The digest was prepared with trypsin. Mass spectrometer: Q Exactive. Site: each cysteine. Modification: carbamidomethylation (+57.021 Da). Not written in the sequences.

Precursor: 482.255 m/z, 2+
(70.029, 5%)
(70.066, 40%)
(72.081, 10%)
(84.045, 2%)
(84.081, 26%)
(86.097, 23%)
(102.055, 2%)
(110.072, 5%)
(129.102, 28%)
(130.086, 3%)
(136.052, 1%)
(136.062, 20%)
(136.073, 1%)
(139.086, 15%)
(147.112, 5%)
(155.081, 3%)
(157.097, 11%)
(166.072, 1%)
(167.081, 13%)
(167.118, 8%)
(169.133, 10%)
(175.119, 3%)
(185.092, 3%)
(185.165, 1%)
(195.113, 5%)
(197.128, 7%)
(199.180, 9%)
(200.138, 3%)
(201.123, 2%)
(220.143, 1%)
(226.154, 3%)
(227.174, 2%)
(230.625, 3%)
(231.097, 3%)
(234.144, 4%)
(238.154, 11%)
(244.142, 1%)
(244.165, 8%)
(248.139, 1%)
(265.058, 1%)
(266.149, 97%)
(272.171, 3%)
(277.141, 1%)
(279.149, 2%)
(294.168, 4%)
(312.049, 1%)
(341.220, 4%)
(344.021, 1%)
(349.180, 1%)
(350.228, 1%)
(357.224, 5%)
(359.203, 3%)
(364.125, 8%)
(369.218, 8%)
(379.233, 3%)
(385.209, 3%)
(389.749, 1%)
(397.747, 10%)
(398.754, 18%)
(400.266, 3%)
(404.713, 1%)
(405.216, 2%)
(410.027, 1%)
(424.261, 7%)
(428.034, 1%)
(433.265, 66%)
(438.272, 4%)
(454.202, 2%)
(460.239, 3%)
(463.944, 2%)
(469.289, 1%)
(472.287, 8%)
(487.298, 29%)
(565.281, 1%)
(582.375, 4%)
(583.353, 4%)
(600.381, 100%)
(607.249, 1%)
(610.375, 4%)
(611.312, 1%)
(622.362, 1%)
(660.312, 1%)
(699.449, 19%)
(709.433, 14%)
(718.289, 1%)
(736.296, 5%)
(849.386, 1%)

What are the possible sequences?
S(ph)PVISRPK, 99%

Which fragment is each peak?
70.07 [imm P], 72.08 [imm V], 84.08 [imm K-NH3], 86.10 [imm L/I], 129.10 [y1-H2O], 130.09 [y1-NH3], 147.11 [y1], 167.08 [b2-H3PO4], 169.13 [int. PV-CO], 197.13 [int. PV], 201.12 [int. IS], 226.15 [y2-H2O], 244.14 [int. SR], 244.17 [y2], 265.06 [b2], 266.15 [b3-H3PO4], 341.22 [y6-H2O++], 350.23 [y6++], 357.22 [int. ISR], 364.13 [b3], 379.23 [b4-H3PO4], 389.75 [y7-H2O++], 398.75 [y7++], 400.27 [y3], 433.27 [precursor-H3PO4++], 469.29 [y4-H2O], 487.30 [y4], 582.38 [y5-H2O], 583.35 [y5-NH3], 600.38 [y5], 622.36 [b6-H3PO4], 699.45 [y6]

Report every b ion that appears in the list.
b2 and b3.